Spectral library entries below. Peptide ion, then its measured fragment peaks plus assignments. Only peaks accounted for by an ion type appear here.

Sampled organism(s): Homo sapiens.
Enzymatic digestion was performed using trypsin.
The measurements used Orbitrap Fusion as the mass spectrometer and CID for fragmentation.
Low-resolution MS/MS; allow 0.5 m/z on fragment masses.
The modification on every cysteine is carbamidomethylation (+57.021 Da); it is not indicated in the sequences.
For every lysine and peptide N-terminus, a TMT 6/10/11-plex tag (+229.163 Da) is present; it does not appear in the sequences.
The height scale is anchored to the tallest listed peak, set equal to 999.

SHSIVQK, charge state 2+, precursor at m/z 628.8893
619.88 / 999 p-H2O++; 753.48 / 264 b5; 603.51 / 252 y3; 376.30 / 214 y1
654.46 / 207 b4; 454.25 / 183 b2; 803.54 / 173 y5; 716.46 / 157 y4
504.36 / 155 y2; 881.55 / 131 b6; 940.70 / 123 y6; 317.15 / 113 b1
541.41 / 99 b3; 604.46 / 87 y3 iso1; 941.52 / 71 y6 iso1; 455.38 / 70 b2 iso1
Confidence in the match: 99%